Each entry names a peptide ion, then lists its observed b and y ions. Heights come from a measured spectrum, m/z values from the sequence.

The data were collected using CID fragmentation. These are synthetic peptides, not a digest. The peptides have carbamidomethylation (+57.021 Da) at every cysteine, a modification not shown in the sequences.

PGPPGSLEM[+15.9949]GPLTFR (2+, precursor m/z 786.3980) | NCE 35
	252.1343 [1] "b3"
	322.1874 [1] "y2"
	349.1870 [1] "b4"
	406.2085 [1] "b5"
	423.2350 [2] "y3"
	493.2405 [1] "b6"
	536.3191 [1] "y4"
	540.2813 [1] "y9++"
	606.3246 [1] "b7"
	612.3081 [1] "y11++"
	633.3719 [2] "y5"
	660.8345 [3] "y12++"
	690.3933 [5] "y6"
	709.3608 [100] "y13++"
	735.3672 [2] "b8"
	737.8716 [8] "y14++"
	837.4287 [4] "y7"
	882.4026 [1] "b9"
	939.4241 [1] "b10"
	966.4713 [4] "y8"
	1036.4768 [1] "b11"
	1079.5554 [3] "y9"
	1149.5609 [1] "b12"
	1166.5874 [2] "y10"
	1223.6089 [2] "y11"
	1250.6085 [1] "b13"
	1320.6616 [8] "y12"
	1397.6770 [1] "b14"
	1417.7144 [1] "y13"
	1474.7358 [1] "y14"

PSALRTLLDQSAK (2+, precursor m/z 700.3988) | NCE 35
	218.1499 [3] "y2"
	256.1292 [1] "b3"
	305.1819 [4] "y3"
	331.1794 [1] "y6++"
	369.2133 [1] "b4"
	370.2267 [1] "b7++"
	433.2405 [31] "y4"
	438.2453 [1] "y8++"
	484.2822 [2] "b9++"
	516.2958 [1] "y9++"
	525.3143 [6] "b5"
	548.2675 [11] "y5"
	548.3115 [11] "b10++"
	572.8379 [1] "y10++"
	591.8275 [6] "b11++"
	608.3564 [9] "y11++"
	626.3621 [6] "b6"
	627.3461 [6] "b12++"
	651.8724 [5] "y12++"
	661.3515 [8] "y6"
	739.4461 [9] "b7"
	774.4356 [2] "y7"
	852.5302 [17] "b8"
	875.4833 [10] "y8"
	967.5571 [100] "b9"
	1031.5844 [2] "y9"
	1095.6157 [12] "b10"
	1144.6685 [2] "y10"
	1182.6477 [8] "b11"
	1215.7056 [1] "y11"
	1253.6848 [18] "b12"
	1302.7375 [1] "y12"

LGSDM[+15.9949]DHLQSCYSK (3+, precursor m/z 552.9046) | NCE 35
	171.1128 [2] "b2"
	199.1077 [1] "y3++"
	234.1448 [1] "y2"
	258.1448 [1] "b3"
	322.6391 [1] "y5++"
	373.1718 [2] "b4"
	386.6501 [1] "b7++"
	386.6683 [1] "y6++"
	397.2082 [1] "y3"
	443.1922 [7] "b8++"
	443.2104 [7] "y7++"
	507.2215 [2] "b9++"
	511.7398 [4] "y8++"
	520.2072 [2] "b5"
	557.2388 [1] "y4"
	569.2533 [3] "y9++"
	630.7528 [1] "b11++"
	635.2341 [1] "b6"
	642.7710 [13] "y10++"
	644.2708 [7] "y5"
	700.2845 [9] "y11++"
	712.2845 [4] "b12++"
	743.8005 [71] "y12++"
	755.8005 [2] "b13++"
	772.2930 [100] "b7"
	772.3112 [100] "y13++"
	772.3294 [100] "y6"
	885.3771 [1] "b8"
	885.4135 [1] "y7"
	1013.4357 [1] "b9"
	1022.4724 [1] "y8"
	1137.4994 [1] "y9"
	1399.5616 [1] "y11"

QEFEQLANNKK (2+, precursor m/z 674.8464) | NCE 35
	258.1085 [33] "b2"
	275.2078 [20] "y2"
	344.2110 [1] "y6++"
	389.2507 [35] "y3"
	405.1768 [39] "b3"
	408.2403 [21] "y7++"
	503.2936 [69] "y4"
	534.2195 [29] "b4"
	574.3307 [100] "y5"
	601.7936 [15] "b10++"
	610.8171 [16] "y10++"
	662.2780 [16] "b5"
	687.4148 [62] "y6"
	775.3621 [12] "b6"
	815.4734 [49] "y7"
	846.3992 [22] "b7"
	944.5160 [30] "y8"
	960.4421 [6] "b8"
	1074.4851 [13] "b9"
	1091.5844 [24] "y9"
	1202.5801 [5] "b10"
	1220.6270 [1] "y10"

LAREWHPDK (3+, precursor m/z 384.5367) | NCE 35
	147.1128 [7] "y1"
	171.1184 [1] "b3++"
	180.0999 [1] "y3++"
	185.1284 [6] "b2"
	248.6293 [2] "y4++"
	262.1397 [1] "y2"
	328.6794 [1] "b5++"
	341.2296 [22] "b3"
	341.6690 [22] "y5++"
	359.1925 [26] "y3"
	397.2088 [22] "b6++"
	406.1903 [3] "y6++"
	445.7352 [7] "b7++"
	470.2722 [19] "b4"
	484.2408 [100] "y7++"
	496.2514 [2] "y4"
	503.2487 [23] "b8++"
	519.7594 [8] "y8++"
	656.3515 [2] "b5"
	682.3307 [1] "y5"
	793.4104 [3] "b6"
	811.3734 [1] "y6"

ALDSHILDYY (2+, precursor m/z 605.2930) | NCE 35
	182.0812 [20] "y1"
	185.1284 [3] "b2"
	262.6268 [1] "b5++"
	300.1554 [2] "b3"
	319.1689 [1] "b6++"
	345.1445 [42] "y2"
	375.7109 [1] "b7++"
	387.1874 [1] "b4"
	433.2243 [1] "b8++"
	460.1714 [15] "y3"
	513.2324 [1] "y8++"
	514.7560 [61] "b9++"
	524.2463 [4] "b5"
	569.7744 [1] "y9++"
	573.2555 [4] "y4"
	637.3304 [9] "b6"
	686.3396 [3] "y5"
	750.4145 [52] "b7"
	823.3985 [1] "y6"
	865.4414 [58] "b8"
	910.4305 [3] "y7"
	1025.4574 [14] "y8"
	1028.5048 [100] "b9"

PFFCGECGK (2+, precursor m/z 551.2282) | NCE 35
	204.1343 [2] "y2"
	245.1284 [26] "b2"
	247.1074 [1] "y4++"
	355.6335 [1] "y6++"
	364.1649 [14] "y3"
	392.1969 [9] "b3"
	429.1677 [4] "y7++"
	493.2075 [3] "y4"
	502.7019 [4] "y8++"
	609.2490 [1] "b5"
	710.2596 [33] "y6"
	738.2916 [6] "b6"
	857.3281 [100] "y7"
	898.3222 [2] "b7"
	955.3437 [2] "b8"
	1004.3964 [16] "y8"

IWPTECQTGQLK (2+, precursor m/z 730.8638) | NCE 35
	260.1969 [1] "y2"
	300.1707 [7] "b2"
	388.2554 [1] "y3"
	397.2234 [1] "b3"
	445.2769 [1] "y4"
	482.2318 [1] "y8++"
	498.2711 [1] "b4"
	532.7557 [1] "y9++"
	546.3246 [1] "y5"
	581.2820 [100] "y10++"
	627.3137 [1] "b5"
	674.3217 [9] "y11++"
	674.3832 [9] "y6"
	787.3444 [1] "b6"
	834.4138 [3] "y7"
	915.4029 [1] "b7"
	963.4564 [2] "y8"
	1016.4506 [1] "b8"
	1064.5040 [1] "y9"
	1073.4720 [1] "b9"
	1161.5569 [33] "y10"
	1201.5306 [1] "b10"
	1314.6147 [1] "b11"
	1347.6361 [1] "y11"

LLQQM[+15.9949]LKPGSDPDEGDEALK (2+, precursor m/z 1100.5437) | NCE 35
	331.2340 [1] "y3"
	355.2340 [1] "b3"
	460.2766 [7] "y4"
	483.2926 [2] "b4"
	575.3035 [1] "y5"
	588.2568 [1] "y11++"
	614.3237 [1] "b11++"
	616.7675 [1] "y12++"
	630.3279 [4] "b5"
	632.3250 [6] "y6"
	665.2939 [1] "y13++"
	720.3636 [1] "b13++"
	729.3414 [1] "y14++"
	743.4120 [14] "b6"
	761.3676 [20] "y7"
	784.8849 [1] "b14++"
	785.8834 [1] "y15++"
	813.3956 [1] "b15++"
	859.4011 [2] "y16++"
	871.5070 [13] "b7"
	876.3945 [1] "y8"
	923.4304 [4] "y17++"
	935.4304 [1] "b17++"
	968.5598 [3] "b8"
	973.4473 [100] "y9"
	1025.5812 [1] "b9"
	1044.0017 [1] "y19++"
	1088.4742 [2] "y10"
	1112.6133 [1] "b10"
	1175.5062 [1] "y11"
	1227.6401 [55] "b11"
	1232.5277 [3] "y12"
	1324.6930 [1] "b12"
	1329.5804 [59] "y13"
	1439.7198 [14] "b13"
	1457.6754 [5] "y14"
	1568.7625 [3] "b14"
	1570.7595 [4] "y15"
	1625.7839 [1] "b15"
	1717.7949 [1] "y16"
	1740.8109 [5] "b16"
	1845.8535 [1] "y17"
	1869.8535 [1] "b17"
	1940.8906 [1] "b18"